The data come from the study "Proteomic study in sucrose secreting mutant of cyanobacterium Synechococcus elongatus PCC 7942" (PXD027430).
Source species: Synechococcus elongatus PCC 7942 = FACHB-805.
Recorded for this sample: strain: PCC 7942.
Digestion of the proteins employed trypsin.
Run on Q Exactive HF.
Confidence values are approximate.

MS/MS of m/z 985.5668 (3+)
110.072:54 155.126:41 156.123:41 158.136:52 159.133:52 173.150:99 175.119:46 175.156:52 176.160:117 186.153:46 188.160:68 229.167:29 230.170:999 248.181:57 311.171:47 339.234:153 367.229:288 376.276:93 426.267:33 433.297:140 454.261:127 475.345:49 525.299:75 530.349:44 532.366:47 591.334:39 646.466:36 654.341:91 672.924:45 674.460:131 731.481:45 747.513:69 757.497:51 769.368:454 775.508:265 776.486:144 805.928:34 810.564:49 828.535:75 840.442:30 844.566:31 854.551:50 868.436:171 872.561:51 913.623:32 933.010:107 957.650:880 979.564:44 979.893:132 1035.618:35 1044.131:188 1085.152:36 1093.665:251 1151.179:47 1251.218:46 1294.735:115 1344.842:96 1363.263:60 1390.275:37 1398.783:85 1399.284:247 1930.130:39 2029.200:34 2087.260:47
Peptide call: [+229.1629]-HSAEDVPVNIYRPNK[+229.1629]PFVGK[+229.1629] [near certain]
Elemental formula: C127[13C]12H219N32[15N]3O35 | Calculated mass: 2953.6746 Da | Precursor error: +1.3 ppm | Matched intensity: 56% | From protein: Ferredoxin--NADP reductase (Synpcc7942_0978, Q31PL1) | Residues: 106-125 | Taxon: Synechococcus elongatus | Precursor neutral mass: 2953.679 Da | Residues whose order the peaks leave open: P7-R12, P13-K15, P16-F17
Fragment ions:
110.072 54 imm(H)
155.126 41 ?
156.123 41 ?
158.136 52 ?
159.133 52 ?
173.150 99 ?
175.119 46 ?
175.156 52 ?
176.160 117 ?
186.153 46 ?
188.160 68 ?
229.167 29 ?
230.170 999 tag ion
248.181 57 ?
311.171 47 PVN internal
339.234 153 a1
367.229 288 b1
376.276 93 y1
426.267 33 a2
433.297 140 y2
454.261 127 b2
475.345 49 ?
525.299 75 b3
530.349 44 ?
532.366 47 y3
591.334 39 ?
646.466 36 ?
654.341 91 b4
672.924 45 y8++
674.460 131 ?
731.481 45 ?
747.513 69 ?
757.497 51 ?
769.368 454 b5
775.508 265 ?
776.486 144 y5
805.928 34 b12++
810.564 49 ?
828.535 75 ?
840.442 30 a6
844.566 31 ?
854.551 50 ?
868.436 171 b6
872.561 51 ?
913.623 32 ?
933.010 107 ?
957.650 880 ?
979.564 44 p-H2O+++
979.893 132 p-NH3+++
1035.618 35 y14-NH3++
1044.131 188 y14++
1085.152 36 y15-NH3++
1093.665 251 y15++
1151.179 47 y16++
1251.218 46 y18++
1294.735 115 y19++
1344.842 96 y8
1363.263 60 ?
1390.275 37 ?
1398.783 85 ?
1399.284 247 ?
1930.130 39 ?
2029.200 34 ?
2087.260 47 y14